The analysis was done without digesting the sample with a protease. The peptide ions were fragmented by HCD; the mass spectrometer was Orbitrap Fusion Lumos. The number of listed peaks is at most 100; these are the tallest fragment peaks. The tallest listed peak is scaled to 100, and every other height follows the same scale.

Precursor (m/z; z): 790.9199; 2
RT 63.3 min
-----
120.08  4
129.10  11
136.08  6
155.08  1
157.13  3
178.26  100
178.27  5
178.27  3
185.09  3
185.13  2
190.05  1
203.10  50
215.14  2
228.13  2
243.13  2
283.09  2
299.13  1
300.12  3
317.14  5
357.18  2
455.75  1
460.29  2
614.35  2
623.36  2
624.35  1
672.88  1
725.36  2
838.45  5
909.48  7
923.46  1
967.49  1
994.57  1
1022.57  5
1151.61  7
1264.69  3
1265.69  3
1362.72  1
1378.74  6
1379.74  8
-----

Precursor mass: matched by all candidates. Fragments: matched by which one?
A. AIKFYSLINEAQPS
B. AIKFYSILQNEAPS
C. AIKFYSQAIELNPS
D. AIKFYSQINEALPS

Best fit: C
How many b and y ions does each candidate match? 5 for A, 5 for B, 11 for C and 6 for D.

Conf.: 99%
Annotated peaks: 203.10 -> y2, 317.14 -> y3, 185.13 -> b2, 460.29 -> b4, 623.36 -> b5, 838.45 -> b7, 909.48 -> b8, 1022.57 -> b9, 1151.61 -> b10, 1264.69 -> b11, 1378.74 -> b12, 185.09 -> y2-H2O, 299.13 -> y3-H2O, 300.12 -> y3-NH3, 157.13 -> a2, 994.57 -> a9, 215.14 -> internal IE-CO, 228.13 -> internal LN, 243.13 -> internal IE, 357.18 -> internal ELN, 120.08 -> immonium F, 136.08 -> immonium Y, 1265.69 -> b11 isotope, 1379.74 -> b12 isotope